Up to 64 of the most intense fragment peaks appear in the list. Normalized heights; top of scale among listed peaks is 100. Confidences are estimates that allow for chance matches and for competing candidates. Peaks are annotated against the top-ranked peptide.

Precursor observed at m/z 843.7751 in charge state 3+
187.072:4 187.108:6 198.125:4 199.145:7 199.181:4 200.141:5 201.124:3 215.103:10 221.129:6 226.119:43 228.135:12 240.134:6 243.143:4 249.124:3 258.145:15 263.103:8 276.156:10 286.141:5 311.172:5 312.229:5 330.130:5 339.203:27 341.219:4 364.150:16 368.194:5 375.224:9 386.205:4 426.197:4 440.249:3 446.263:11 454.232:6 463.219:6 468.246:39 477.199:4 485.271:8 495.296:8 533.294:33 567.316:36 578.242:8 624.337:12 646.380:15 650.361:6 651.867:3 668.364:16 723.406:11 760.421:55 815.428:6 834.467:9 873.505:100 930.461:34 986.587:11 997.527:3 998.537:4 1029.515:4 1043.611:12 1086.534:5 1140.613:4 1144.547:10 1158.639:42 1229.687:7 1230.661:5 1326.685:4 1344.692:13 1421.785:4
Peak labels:
y2 +EK: 276.156
y3 +V: 375.224
y4 +A: 446.263
y5 +S: 533.294
y6 +I: 646.380
y7 +N: 760.421
y8 +I: 873.505
y9 +I: 986.587
y10 +G: 1043.611
y11 +N(deam): 1158.639
y12 +A: 1229.687
y13 +D: 1344.692
b5: 495.296
b6 +E: 624.337
b7 +V: 723.406
y2-H2O: 258.145
y13-H2O: 1326.685
internal DA: 187.072
internal DV-CO: 187.108
internal PQ-CO: 198.125
internal IN-CO: 200.141
internal VT: 201.124
internal DV: 215.103
internal TF-CO: 221.129
internal PQ: 226.119
internal IN: 228.135
internal TF: 249.124
internal FD: 263.103
internal VDA: 286.141
internal DVD: 330.130
internal PQI: 339.203
internal IIN: 341.219
internal TFD: 364.150
internal NISA: 386.205
internal VTFD: 463.219
internal PQIE: 468.246
internal FDVD: 477.199
internal PQIEV: 567.316
internal PQIEVT: 668.364
Call: GVPQIEVTFDVDAN(deam)GIINISAVEK
Match probability: 0.99
PTMs: deamidation on N14
Calculated monoisotopic mass: 2528.3010 Da
Share of listed intensity explained: 79%
Bond coverage: 15 of 23
From protein: Hsp70-like protein (BJF96_g302, A0A2J8E5I6)
Residues: 472-495
Measured neutral mass: 2528.303 Da

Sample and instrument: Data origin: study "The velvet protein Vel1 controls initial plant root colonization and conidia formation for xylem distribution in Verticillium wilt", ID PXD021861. The sample was obtained from Verticillium dahliae JR2. Recorded for this sample: strain: JR2; material: mycelium; medium: potato dextrose medium; time: 72 h growth; extract: GFP-Trap affinity pull-down. Protease: trypsin. Source instrument: Q Exactive HF. Multiply charged fragments may be listed at their singly charged m/z, since the data were charge-deconvoluted.